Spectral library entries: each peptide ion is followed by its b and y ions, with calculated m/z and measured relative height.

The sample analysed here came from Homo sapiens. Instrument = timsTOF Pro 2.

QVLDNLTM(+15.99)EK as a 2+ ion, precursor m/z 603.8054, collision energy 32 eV
228.134,9 b2
276.155,12 y2
341.218,12 b3
423.191,11 y3
456.245,15 b4
524.238,62 y4
570.288,6 b5
637.323,62 y5
683.372,12 b6
751.365,69 y6
784.420,7 b7
866.392,96 y7
979.477,100 y8
1060.498,11 b9
1078.545,23 y9

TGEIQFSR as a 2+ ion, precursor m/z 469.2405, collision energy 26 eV
262.151,69 y2
288.119,54 b3
401.203,72 b4
409.219,69 y3
529.262,25 b5
537.278,100 y4
650.362,82 y5
779.405,67 y6
836.426,92 y7

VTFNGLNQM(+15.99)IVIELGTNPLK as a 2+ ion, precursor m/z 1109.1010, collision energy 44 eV
348.192,41 b3
357.250,100 y3
471.293,49 y4
519.256,28 b5
572.340,10 y5
629.362,60 y6
742.446,24 y7
746.383,56 b7
871.488,49 y8
874.442,49 b8
984.572,38 y9
1021.477,28 b9
1083.641,29 y10
1134.561,36 b10
1196.725,15 y11
1233.630,23 b11
1471.819,32 y13
1475.756,37 b13
1588.840,23 b14

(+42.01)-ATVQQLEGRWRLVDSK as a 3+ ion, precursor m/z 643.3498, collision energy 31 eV
234.145,33 y2
314.171,45 b3
442.230,30 b4
558.817,27 y9++
623.339,28 y10++
679.881,47 y11++
740.905,32 b12++
743.910,43 y12++
790.439,33 b13++
807.939,20 y13++
847.952,100 b14++
857.473,71 y14++
903.505,21 y7
907.997,30 y15++